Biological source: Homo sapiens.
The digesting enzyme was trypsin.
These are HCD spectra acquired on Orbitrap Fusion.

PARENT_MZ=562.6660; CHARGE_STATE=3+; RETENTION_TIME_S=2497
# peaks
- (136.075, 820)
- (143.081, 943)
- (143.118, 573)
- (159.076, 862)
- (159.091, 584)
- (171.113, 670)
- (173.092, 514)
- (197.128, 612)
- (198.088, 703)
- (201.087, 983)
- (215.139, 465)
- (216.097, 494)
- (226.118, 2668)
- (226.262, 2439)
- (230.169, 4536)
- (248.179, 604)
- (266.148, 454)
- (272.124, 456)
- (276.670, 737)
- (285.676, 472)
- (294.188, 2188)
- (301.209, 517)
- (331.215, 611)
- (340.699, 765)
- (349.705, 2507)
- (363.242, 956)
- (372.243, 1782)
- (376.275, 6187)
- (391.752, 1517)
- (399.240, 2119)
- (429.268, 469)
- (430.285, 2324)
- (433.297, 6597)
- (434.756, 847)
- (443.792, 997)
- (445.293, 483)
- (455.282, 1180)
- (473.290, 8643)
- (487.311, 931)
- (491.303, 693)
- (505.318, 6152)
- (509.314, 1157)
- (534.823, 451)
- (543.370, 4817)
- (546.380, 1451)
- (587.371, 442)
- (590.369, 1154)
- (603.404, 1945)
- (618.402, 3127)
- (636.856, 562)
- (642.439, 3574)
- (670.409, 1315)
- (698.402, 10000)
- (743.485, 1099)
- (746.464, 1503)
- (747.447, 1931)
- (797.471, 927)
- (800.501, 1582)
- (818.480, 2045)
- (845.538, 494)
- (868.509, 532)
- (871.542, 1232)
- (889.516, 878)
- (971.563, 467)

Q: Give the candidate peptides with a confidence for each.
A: (+229.16)-AATPQVAAELEK(+229.16)
Assignment confidence: 0.99

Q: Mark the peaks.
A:
143.08	internal AA
143.12	internal VA-CO
171.11	internal VA
173.09	internal AT
201.09	internal AE
226.12	internal PQ
230.17	cleaved tag
272.12	internal AAE
301.21	b1
372.24	b2
376.28	y1
445.29	a3
455.28	b3-H2O
473.29	b3
487.31	y2-H2O
505.32	y2
618.40	y3
670.41	a5
698.40	b5
747.45	y4
797.47	b6
818.48	y5
868.51	b7
889.52	y6
971.56	y7-NH3

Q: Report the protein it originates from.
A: Pseudouridylate synthase TRUB2, mitochondrial (TRUB2, O95900), residues 285 to 296.

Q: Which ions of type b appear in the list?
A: b1, b2, b3, b5, b6 and b7.

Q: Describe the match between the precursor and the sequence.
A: The calculated m/z equals 562.6661; accordingly, the error equals -0.2 ppm.

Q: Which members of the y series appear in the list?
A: y1, y2, y3, y4, y5 and y6.